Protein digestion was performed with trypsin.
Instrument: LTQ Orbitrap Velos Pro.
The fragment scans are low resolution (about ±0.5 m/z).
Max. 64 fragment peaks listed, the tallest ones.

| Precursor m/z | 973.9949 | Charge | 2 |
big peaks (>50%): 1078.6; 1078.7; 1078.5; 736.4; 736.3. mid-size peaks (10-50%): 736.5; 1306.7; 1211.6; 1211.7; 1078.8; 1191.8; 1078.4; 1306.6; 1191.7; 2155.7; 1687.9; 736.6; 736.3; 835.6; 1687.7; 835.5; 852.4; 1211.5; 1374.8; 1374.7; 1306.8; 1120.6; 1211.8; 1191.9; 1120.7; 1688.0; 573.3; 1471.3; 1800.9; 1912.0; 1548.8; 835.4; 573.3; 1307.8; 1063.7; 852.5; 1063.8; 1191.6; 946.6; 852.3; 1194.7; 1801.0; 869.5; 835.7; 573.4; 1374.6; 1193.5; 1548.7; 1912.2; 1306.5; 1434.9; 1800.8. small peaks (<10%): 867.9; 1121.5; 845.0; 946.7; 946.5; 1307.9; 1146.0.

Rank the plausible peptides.
VIDANQDIDQVYNQAIK [99%]

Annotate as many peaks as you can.
1078.6 = y9 | 736.4 = y6 | 1306.7 = y11 | 1211.6 = b11 | 1191.8 = y10 | 1687.9 = b15 | 835.6 = y7 | 852.4 = b8-NH3 | 1374.8 = b12 | 573.3 = y5 | 1800.9 = b16 | 1548.8 = y13 | 946.6 = y8-NH3 | 1194.7 = b11-NH3 | 869.5 = b8 | 1193.5 = b11-H2O | 1434.9 = y12 | 867.9 = y15++

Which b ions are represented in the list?
b8, b11, b12, b15 and b16.

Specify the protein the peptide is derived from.
Thymidylate kinase (tmk, Q6MUI5, Mycoplasma mycoides), residues 182 to 198.